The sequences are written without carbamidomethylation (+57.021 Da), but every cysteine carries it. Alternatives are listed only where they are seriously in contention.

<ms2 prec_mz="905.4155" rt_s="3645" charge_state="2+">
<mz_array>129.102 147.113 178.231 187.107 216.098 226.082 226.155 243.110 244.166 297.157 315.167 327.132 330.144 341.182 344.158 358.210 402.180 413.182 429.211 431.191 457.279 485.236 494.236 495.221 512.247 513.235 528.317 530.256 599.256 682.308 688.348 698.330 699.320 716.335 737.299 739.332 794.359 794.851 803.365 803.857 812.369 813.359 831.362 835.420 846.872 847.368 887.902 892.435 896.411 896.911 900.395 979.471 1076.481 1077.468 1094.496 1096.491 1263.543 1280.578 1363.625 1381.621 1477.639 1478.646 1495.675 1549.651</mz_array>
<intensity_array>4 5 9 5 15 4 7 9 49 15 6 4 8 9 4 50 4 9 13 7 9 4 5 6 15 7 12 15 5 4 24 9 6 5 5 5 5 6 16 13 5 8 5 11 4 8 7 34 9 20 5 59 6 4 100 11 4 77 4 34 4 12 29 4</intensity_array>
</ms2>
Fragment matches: 147.113: y1 +K | 244.166: y2 +P | 358.210: y3 +N | 457.279: y4 +V | 528.317: y5 +A | 688.348: y6 +C | 835.420: y7 +F | 892.435: y8 +G | 979.471: y9 +S | 1094.496: y10 +D | 1280.578: y11 +W | 1381.621: y12 +T | 1495.675: y13 +N | 812.369: y14^2+ +Q | 187.107: b2 +VS | 315.167: b3 +Q | 429.211: b4 +N | 530.256: b5 +T | 716.335: b6 +W | 831.362: b7 +D | 129.102: y1-H2O | 226.155: y2-H2O | 341.182: y3-NH3 | 1076.481: y10-H2O | 1077.468: y10-NH3 | 1263.543: y11-NH3 | 1363.625: y12-H2O | 682.308: y12-H2O^2+ | 1477.639: y13-H2O | 1478.646: y13-NH3 | 739.332: y13-H2O^2+ | 803.365: y14-H2O^2+ | 803.857: y14-NH3^2+ | 846.872: y15-H2O^2+ | 847.368: y15-NH3^2+ | 297.157: b3-H2O | 512.247: b5-H2O | 513.235: b5-NH3 | 698.330: b6-H2O | 699.320: b6-NH3 | 813.359: b7-H2O | 900.395: b8-H2O | 1549.651: b14-NH3 | 896.411: precursor-H2O^2+ | 896.911: precursor-NH3^2+ | 216.098: internal SQ | 243.110: internal QN | 330.144: internal SQN | 344.158: internal QNT | 402.180: internal NTW | 431.191: internal SQNT
Interpretation: VSQNTWDSGFCAVNPK
Match confidence: 99%
Formula: C78H116N22O26S; Calculated mass: 1808.8152 Da; Precursor mass error: +0.7 ppm; Explained intensity: 91%; Measured neutral mass: 1808.816 Da; Residues whose order the peaks leave open: V1-S2

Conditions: Proteolytic enzyme: trypsin. Precursors were fragmented using HCD; instrument: Orbitrap Fusion Lumos.